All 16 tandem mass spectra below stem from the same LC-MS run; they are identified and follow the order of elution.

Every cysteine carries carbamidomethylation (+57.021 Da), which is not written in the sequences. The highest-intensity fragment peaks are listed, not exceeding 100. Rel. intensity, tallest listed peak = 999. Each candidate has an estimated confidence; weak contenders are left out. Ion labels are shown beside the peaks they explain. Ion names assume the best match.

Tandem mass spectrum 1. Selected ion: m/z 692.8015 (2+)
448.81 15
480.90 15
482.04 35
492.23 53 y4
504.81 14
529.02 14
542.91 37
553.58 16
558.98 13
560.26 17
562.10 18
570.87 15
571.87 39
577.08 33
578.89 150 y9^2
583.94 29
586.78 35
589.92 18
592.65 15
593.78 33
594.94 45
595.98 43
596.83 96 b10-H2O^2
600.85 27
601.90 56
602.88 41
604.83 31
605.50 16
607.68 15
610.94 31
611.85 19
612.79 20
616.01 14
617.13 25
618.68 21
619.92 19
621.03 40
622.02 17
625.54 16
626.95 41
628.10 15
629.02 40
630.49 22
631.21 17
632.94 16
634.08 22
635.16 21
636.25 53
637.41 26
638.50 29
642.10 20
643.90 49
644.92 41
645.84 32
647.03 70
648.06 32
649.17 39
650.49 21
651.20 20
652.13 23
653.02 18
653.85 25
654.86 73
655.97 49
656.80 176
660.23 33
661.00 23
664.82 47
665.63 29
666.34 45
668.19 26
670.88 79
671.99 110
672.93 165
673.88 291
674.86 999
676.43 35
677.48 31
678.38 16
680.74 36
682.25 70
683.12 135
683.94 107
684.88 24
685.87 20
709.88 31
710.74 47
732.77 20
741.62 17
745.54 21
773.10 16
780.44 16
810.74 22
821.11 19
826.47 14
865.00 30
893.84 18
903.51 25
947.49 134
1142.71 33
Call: IDCSECKPGYR (prob. 0.90)
Mods: only the fixed ones
Taxon: Chlamydomonas reinhardtii

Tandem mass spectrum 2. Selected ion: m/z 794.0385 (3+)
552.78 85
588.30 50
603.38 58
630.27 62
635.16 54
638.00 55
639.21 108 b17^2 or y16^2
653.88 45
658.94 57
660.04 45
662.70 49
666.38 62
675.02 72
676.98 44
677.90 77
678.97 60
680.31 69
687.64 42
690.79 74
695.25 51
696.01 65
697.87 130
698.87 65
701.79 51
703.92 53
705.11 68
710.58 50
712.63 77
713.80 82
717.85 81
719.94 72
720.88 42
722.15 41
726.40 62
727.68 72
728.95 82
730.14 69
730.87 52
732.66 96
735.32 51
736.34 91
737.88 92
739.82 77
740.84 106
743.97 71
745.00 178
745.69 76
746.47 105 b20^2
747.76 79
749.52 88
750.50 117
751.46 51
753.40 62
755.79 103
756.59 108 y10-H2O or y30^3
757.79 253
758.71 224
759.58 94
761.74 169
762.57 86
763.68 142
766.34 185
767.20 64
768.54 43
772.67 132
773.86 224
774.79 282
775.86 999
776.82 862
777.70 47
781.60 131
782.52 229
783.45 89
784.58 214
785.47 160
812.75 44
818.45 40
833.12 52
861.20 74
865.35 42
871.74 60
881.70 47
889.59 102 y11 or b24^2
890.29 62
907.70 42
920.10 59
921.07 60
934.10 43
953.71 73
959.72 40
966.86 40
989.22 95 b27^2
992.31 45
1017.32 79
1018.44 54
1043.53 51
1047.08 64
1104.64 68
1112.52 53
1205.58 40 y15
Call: LAAAAHAGAGAGGAGATSGADGGGGAADGGR (prob. 0.99)
Mods: none
Taxon: Chlamydomonas reinhardtii

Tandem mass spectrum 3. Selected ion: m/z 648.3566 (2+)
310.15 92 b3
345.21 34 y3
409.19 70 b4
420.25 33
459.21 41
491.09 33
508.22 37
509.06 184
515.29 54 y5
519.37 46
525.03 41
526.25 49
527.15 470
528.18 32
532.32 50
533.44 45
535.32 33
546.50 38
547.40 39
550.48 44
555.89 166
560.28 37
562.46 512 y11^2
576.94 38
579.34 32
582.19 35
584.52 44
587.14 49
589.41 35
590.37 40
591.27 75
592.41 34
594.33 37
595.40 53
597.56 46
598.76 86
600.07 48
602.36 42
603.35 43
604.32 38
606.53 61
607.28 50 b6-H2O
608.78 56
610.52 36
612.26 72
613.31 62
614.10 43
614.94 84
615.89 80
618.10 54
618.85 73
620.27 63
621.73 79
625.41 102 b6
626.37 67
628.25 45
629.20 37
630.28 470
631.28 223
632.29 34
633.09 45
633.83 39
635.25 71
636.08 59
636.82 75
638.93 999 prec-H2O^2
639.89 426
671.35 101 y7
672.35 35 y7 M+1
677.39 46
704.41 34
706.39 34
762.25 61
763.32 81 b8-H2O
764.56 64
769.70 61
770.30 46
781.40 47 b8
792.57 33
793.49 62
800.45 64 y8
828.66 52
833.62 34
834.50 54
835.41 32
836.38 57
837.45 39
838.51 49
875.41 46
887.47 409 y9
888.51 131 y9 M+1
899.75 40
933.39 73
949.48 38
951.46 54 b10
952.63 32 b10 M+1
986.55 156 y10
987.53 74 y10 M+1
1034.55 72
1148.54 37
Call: TAHVSEGVAVGLR (prob. 0.99)
Mods: none
Taxon: Chlamydomonas reinhardtii

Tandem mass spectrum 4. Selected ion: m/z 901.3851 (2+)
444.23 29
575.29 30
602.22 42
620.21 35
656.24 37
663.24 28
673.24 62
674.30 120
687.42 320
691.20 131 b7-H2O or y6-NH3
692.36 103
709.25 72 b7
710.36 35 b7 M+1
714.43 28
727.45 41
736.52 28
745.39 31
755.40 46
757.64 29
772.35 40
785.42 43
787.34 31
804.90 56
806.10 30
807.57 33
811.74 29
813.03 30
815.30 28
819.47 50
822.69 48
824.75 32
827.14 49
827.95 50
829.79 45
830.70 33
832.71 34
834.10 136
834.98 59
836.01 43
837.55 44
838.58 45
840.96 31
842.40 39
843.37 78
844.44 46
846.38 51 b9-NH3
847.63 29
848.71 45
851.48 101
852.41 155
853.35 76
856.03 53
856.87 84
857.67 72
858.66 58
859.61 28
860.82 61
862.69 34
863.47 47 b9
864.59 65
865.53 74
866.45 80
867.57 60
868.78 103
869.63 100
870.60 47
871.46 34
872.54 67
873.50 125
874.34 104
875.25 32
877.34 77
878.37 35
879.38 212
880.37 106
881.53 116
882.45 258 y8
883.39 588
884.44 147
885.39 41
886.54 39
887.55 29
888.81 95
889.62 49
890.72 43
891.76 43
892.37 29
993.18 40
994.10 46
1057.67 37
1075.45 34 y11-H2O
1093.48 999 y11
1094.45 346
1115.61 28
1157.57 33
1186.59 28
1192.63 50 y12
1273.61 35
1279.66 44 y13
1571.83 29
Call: SNSYASVPGGSSEADM(+15.99)AR (prob. 0.99)
Mods: oxidation on M16
Taxon: Chlamydomonas reinhardtii

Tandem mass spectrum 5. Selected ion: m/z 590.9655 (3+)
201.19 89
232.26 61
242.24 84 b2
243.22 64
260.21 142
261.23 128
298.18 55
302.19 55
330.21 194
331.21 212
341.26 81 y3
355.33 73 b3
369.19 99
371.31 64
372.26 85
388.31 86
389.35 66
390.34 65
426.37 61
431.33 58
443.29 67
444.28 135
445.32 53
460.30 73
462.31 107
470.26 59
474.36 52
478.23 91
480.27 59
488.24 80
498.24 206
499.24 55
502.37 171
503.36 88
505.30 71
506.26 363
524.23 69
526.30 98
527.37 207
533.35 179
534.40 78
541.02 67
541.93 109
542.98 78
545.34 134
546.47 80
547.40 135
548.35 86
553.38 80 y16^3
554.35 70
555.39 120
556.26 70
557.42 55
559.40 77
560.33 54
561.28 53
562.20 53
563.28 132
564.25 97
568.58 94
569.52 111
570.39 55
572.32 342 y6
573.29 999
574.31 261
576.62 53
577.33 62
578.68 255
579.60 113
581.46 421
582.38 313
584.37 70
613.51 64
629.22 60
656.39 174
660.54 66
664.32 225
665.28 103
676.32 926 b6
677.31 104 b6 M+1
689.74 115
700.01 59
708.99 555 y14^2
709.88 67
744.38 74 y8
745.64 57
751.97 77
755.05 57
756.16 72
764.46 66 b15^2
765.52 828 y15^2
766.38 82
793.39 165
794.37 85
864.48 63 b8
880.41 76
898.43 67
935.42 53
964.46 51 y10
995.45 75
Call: LKIPSHMGYGDSGSPPK (prob. 0.99)
Mods: none
Taxon: Chlamydomonas reinhardtii

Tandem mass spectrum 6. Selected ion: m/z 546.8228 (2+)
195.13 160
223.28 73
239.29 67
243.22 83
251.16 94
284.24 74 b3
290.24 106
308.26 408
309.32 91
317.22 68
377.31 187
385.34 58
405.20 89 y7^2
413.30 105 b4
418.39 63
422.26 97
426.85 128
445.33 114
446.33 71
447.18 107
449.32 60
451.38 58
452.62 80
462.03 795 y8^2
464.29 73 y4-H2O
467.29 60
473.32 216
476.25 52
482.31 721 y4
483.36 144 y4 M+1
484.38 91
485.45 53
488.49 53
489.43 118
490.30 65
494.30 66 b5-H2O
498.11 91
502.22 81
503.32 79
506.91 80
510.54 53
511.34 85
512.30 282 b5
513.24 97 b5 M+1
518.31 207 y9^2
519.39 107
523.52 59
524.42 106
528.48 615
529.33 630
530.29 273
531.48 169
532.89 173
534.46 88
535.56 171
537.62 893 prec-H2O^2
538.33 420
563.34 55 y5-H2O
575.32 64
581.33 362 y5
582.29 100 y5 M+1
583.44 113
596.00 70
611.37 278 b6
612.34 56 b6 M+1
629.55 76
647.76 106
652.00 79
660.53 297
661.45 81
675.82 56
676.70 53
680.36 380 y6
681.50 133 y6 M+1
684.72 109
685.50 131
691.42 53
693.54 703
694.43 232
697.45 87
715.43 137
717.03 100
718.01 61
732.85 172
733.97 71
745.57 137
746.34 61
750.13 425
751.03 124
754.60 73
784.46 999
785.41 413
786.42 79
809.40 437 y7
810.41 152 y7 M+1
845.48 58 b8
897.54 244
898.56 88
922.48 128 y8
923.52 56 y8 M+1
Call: GIIEVVPHTK (prob. 0.99)
Mods: none
Taxon: Chlamydomonas reinhardtii

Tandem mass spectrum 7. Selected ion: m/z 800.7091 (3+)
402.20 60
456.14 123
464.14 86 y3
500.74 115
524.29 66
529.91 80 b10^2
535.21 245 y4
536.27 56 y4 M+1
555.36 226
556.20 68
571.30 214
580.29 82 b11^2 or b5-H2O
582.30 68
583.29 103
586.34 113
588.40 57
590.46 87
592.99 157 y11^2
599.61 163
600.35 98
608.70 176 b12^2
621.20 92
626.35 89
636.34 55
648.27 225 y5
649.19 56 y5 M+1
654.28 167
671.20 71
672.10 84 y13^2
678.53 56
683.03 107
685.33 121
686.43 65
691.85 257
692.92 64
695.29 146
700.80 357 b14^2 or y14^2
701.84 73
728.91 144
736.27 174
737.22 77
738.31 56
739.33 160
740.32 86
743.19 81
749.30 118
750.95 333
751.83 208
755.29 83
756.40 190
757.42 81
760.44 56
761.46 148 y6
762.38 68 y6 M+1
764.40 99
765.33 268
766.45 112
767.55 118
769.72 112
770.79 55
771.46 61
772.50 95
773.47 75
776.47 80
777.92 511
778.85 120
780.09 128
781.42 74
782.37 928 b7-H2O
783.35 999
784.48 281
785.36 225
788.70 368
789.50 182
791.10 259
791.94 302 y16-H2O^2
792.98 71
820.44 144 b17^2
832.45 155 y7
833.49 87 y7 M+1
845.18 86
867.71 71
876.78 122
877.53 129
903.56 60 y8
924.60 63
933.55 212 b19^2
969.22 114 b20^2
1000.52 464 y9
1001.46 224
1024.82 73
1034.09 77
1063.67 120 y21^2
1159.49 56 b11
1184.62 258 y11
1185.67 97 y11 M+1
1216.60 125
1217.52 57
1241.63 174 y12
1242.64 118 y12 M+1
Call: HHADHTTSNGTGPSPAALLAECR (prob. 0.99)
Mods: only the fixed ones

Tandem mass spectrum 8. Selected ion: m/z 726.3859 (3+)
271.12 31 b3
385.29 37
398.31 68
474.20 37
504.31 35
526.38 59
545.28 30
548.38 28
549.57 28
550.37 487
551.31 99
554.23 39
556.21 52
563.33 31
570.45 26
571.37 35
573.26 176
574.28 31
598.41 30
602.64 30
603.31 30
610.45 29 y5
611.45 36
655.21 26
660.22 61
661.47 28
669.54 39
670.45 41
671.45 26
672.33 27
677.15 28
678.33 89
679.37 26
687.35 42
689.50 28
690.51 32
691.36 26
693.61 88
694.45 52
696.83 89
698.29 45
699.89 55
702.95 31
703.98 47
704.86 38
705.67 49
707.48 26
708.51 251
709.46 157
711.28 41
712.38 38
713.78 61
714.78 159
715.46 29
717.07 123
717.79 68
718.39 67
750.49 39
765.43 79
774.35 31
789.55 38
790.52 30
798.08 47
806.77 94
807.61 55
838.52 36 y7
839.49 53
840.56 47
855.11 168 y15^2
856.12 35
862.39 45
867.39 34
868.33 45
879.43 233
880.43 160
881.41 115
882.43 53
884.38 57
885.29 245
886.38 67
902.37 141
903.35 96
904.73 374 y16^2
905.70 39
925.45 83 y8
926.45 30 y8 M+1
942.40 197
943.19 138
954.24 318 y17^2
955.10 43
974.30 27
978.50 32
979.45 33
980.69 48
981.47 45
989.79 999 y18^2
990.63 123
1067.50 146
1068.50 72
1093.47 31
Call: AQAVVNGEIKEISLDDYKGK (prob. 0.99)
Mods: none
Taxon: Chlamydomonas reinhardtii

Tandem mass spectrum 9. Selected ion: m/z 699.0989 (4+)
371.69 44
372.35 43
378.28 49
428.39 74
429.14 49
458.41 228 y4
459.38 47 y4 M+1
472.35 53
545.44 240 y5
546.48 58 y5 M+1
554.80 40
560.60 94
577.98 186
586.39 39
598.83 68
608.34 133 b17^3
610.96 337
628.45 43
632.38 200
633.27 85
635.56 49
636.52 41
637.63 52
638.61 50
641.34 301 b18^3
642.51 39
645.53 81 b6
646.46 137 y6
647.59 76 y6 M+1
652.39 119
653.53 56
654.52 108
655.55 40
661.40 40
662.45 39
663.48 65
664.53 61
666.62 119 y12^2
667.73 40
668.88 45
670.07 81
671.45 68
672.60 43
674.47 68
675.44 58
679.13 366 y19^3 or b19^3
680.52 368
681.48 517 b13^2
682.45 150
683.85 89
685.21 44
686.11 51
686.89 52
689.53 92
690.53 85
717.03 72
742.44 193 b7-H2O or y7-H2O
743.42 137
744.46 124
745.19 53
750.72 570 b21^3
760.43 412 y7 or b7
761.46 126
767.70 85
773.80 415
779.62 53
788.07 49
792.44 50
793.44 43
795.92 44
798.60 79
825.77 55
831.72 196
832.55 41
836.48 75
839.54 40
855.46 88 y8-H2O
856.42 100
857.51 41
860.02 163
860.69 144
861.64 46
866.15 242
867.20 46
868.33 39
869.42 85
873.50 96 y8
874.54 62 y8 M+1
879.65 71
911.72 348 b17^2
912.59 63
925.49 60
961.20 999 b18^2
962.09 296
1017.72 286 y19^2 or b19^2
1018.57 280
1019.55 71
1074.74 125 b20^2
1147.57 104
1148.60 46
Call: VAIVDFDVHHGNGTQACVINTSPSVR (prob. 0.99)
Mods: only the fixed ones
Taxon: Chlamydomonas reinhardtii

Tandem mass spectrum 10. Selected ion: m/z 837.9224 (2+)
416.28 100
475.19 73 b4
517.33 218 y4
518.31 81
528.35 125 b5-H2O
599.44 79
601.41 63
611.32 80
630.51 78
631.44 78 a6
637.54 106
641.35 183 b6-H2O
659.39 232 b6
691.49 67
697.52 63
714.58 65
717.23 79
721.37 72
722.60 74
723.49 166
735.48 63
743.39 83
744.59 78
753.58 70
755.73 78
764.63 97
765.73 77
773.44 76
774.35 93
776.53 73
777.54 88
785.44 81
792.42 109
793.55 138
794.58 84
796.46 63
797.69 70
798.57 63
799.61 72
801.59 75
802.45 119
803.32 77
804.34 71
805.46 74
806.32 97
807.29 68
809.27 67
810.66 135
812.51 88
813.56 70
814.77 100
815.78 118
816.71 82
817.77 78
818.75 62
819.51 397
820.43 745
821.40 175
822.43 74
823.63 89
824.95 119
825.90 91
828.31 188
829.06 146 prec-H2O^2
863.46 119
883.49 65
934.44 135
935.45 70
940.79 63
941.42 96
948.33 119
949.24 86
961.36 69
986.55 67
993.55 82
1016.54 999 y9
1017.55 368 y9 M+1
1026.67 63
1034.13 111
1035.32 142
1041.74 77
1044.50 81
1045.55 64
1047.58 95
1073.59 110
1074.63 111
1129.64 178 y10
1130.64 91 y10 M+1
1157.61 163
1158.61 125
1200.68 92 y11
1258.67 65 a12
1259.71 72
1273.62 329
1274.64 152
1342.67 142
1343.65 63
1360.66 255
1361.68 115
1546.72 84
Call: TELMALPTTEAQVDR (prob. 0.99)
Mods: none

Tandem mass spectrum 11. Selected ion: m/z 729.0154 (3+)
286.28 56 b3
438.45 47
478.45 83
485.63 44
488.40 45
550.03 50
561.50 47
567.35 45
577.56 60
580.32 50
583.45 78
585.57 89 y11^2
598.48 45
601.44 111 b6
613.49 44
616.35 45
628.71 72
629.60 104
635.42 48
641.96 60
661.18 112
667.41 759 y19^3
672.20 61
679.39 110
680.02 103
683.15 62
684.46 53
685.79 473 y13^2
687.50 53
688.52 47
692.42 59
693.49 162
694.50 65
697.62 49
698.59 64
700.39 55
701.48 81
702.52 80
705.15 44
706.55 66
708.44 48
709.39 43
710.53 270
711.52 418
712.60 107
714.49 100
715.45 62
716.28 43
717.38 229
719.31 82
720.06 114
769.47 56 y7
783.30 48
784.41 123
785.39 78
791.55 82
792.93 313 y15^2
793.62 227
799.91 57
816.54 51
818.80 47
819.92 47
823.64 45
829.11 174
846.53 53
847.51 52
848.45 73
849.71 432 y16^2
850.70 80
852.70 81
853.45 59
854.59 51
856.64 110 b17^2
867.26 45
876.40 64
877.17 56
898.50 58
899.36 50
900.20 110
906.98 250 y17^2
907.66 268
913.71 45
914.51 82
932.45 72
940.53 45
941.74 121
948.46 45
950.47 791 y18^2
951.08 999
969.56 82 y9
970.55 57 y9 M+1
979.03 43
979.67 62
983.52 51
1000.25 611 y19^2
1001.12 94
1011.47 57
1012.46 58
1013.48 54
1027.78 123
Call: GEVSDLQSSLAEAEAHSGELR (prob. 0.99)
Mods: none
Taxon: Chlamydomonas reinhardtii

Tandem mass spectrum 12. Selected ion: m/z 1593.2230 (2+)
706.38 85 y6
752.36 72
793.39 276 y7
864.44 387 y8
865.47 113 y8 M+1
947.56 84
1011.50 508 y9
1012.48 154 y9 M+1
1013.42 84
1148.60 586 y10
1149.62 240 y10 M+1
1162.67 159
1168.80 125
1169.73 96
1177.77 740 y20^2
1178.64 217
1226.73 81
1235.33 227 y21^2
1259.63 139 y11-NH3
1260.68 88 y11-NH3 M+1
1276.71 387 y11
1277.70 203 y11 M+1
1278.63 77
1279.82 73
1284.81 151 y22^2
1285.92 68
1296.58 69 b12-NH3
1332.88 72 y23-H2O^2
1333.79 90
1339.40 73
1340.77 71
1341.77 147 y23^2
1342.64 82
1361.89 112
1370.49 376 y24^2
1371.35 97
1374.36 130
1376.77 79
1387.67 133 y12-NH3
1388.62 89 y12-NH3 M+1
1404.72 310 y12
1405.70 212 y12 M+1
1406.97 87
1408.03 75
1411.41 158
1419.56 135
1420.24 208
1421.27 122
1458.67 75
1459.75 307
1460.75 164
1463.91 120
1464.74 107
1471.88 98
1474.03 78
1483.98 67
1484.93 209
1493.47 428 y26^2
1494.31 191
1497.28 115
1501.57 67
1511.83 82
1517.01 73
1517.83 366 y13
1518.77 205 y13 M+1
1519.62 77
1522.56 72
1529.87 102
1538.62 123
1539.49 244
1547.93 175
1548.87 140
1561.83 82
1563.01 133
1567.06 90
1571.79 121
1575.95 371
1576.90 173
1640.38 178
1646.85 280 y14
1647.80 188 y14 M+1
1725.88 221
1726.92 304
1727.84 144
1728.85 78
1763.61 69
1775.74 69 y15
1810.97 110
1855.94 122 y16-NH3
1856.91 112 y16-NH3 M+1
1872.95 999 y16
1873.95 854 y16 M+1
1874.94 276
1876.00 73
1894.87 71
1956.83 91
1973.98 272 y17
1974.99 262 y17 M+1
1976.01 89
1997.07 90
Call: SIFVGNVDYGCTPEELQQHFASCGTVNR (prob. 0.99)
Mods: only the fixed ones
Taxon: Chlamydomonas reinhardtii

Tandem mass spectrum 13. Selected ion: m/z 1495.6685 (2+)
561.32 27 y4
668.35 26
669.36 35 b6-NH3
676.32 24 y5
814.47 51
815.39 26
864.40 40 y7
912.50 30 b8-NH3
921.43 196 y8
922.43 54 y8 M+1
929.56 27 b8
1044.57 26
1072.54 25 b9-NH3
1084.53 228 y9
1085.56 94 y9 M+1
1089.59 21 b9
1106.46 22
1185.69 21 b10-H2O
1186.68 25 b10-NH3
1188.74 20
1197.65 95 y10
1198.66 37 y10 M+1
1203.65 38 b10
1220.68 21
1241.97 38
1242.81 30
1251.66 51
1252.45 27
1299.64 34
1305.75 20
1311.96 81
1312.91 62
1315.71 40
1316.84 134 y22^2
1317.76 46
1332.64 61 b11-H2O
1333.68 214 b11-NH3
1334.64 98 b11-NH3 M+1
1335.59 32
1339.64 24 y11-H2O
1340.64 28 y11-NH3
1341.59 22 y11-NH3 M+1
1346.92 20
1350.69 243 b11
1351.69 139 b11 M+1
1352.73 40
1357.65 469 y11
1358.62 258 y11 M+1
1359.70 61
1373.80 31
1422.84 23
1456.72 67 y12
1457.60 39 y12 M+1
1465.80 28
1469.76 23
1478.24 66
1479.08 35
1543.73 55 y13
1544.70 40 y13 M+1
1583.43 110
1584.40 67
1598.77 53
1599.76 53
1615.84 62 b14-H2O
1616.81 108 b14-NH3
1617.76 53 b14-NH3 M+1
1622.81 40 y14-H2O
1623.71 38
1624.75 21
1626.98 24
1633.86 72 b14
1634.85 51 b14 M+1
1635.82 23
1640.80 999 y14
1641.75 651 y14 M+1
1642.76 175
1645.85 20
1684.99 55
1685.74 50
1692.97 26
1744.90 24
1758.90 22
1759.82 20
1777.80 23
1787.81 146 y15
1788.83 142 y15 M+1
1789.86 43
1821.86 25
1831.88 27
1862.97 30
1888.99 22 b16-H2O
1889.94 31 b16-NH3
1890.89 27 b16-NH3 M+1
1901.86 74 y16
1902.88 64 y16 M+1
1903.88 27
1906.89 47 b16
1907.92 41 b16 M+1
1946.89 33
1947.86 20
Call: MLNTLLNECNFPSVCIYGGMDQEER (prob. 0.99)
Mods: only the fixed ones
Taxon: Chlamydomonas reinhardtii

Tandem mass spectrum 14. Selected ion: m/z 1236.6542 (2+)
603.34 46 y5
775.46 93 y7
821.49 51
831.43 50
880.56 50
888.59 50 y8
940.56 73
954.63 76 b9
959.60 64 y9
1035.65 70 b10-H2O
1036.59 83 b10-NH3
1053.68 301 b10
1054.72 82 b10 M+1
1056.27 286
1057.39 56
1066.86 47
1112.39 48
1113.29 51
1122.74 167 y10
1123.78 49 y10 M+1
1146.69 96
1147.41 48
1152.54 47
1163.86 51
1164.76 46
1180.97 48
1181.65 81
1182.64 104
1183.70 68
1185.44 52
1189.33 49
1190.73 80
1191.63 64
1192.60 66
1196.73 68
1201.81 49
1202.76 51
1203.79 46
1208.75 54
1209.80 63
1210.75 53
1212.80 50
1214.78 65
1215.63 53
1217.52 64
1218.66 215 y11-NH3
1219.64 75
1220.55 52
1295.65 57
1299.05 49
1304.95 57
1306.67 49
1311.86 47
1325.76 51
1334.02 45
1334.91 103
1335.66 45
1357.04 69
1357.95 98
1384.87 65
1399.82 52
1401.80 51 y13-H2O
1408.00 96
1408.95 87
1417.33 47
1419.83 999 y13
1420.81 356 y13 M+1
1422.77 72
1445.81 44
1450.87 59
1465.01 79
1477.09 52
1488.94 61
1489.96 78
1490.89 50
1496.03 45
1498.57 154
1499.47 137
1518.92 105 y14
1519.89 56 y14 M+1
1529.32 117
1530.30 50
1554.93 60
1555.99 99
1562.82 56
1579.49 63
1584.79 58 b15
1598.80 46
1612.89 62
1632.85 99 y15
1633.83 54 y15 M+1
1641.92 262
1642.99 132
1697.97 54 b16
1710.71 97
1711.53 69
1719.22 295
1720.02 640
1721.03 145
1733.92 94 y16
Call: IPVTAEQTNVPSIYAIGDVLESR (prob. 0.90)
Mods: none

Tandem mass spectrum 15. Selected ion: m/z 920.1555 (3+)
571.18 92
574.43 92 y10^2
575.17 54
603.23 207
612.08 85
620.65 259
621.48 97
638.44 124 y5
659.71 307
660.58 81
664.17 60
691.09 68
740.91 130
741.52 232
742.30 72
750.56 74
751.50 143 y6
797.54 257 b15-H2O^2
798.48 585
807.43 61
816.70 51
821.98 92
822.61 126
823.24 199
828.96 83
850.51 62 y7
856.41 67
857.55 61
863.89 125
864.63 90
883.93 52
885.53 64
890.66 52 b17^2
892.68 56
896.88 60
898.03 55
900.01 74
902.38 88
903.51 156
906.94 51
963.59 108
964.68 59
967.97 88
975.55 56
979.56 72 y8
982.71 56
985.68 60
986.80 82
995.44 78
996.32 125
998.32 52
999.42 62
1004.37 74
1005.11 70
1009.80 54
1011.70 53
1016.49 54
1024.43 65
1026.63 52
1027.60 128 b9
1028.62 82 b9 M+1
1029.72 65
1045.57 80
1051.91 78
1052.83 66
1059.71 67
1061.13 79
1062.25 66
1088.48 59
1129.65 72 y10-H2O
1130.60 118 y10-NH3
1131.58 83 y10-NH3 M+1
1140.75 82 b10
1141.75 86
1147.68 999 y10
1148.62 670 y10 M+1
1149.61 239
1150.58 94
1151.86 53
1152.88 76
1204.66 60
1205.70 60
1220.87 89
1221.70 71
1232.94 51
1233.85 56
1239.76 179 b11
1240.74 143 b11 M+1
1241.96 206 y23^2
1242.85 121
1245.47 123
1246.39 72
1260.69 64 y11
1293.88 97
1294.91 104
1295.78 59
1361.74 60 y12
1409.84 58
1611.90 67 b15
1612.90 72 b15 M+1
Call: YLPPETQVVLVSATLPAEVLEM(+15.99)TNK (prob. 0.99)
Mods: oxidation on M22
Taxon: Chlamydomonas reinhardtii

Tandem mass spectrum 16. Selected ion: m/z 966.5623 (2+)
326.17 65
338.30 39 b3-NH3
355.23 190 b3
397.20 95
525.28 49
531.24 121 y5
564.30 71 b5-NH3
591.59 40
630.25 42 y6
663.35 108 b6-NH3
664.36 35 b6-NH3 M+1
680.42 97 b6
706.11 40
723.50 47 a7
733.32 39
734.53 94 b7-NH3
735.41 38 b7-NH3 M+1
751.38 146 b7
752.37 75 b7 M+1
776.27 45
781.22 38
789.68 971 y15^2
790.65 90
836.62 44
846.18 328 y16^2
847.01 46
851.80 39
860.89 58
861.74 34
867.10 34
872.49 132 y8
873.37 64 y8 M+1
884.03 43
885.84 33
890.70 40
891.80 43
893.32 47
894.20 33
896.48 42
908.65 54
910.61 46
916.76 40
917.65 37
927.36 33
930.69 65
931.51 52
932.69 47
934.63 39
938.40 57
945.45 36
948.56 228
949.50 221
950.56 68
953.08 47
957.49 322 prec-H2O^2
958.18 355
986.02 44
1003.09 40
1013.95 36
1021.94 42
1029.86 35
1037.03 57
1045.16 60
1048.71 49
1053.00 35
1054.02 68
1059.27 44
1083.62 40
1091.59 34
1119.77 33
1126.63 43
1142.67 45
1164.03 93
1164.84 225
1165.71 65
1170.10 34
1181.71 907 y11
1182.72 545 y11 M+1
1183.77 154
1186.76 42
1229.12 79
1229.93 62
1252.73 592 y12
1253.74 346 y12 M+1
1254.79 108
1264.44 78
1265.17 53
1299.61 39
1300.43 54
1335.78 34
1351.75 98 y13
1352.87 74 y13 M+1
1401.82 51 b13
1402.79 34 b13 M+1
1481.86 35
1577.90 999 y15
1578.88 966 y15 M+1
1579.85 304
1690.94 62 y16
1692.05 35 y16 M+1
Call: QLLPEVAPLVELVGEVAR (prob. 0.90)
Mods: none
Taxon: Chlamydomonas reinhardtii

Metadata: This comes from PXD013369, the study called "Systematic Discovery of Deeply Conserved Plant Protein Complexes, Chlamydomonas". Sample from Chlamydomonas reinhardtii. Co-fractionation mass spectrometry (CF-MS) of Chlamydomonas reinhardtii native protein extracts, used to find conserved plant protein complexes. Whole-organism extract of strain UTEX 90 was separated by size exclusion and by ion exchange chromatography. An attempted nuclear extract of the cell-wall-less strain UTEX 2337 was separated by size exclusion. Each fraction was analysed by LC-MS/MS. Cleaved with trypsin. Ions fragmented via CID. Fragments were measured at unit resolution, so match them within 0.5 m/z.